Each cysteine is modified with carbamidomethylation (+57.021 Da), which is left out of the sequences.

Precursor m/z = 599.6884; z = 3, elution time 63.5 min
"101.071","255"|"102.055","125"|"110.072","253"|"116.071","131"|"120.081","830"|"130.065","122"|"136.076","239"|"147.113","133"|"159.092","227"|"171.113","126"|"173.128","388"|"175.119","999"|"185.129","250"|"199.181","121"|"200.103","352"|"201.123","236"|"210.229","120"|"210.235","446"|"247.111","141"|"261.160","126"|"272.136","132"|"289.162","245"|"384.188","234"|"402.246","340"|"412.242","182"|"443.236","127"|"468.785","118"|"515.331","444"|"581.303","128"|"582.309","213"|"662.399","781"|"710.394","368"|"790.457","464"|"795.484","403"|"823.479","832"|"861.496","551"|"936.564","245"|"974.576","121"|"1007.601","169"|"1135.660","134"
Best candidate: GATGRPVALLAQFLLNR (near certain, 99%)
Share of listed intensity explained: 73%
Backbone bonds with an ion: 10 of 16
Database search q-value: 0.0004
Protein match: Cytosol aminopeptidase (pepA, P68768)
Protein's organism: Escherichia coli
Order not fixed by the main ion series: G1-R5, P6-A8
Ion assignments: 101.071: a2, 120.081: F immonium, 171.113: int VA, 175.119: y1, 185.129: int AL, 200.103: int AQ, 261.160: int FL, 272.136: y2-17, 289.162: y2, 402.246: y3, 412.242: b9(2+), 443.236: b5, 468.785: b10(2+), 515.331: y4, 662.399: y5, 710.394: b8, 790.457: y6, 795.484: a9, 823.479: b9, 861.496: y7, 936.564: b10, 974.576: y8, 1007.601: b11, 1135.660: b12

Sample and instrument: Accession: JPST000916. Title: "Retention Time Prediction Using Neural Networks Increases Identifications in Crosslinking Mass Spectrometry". Sampled organism(s): Escherichia coli. The study develops a neural network (xiRT) to predict chromatographic retention times of crosslinked peptides and uses them to rescore crosslink identifications. Data come from a DSS-crosslinked E. coli lysate separated by SEC, SCX, hSAX and reversed-phase chromatography, and from a crosslinked Fanconi anaemia monoubiquitin ligase complex separated by SCX and reversed phase. The sample: strain: K-12 BW25113; material: cell lysate (soluble high molecular weight proteome); treatment: crosslinked with disuccinimidyl suberate; extract: SEC fractions pooled, SCX and hSAX fractionation; fraction: SCX 18, hSAX 10. Cleaved with trypsin. These spectra were measured on Q Exactive.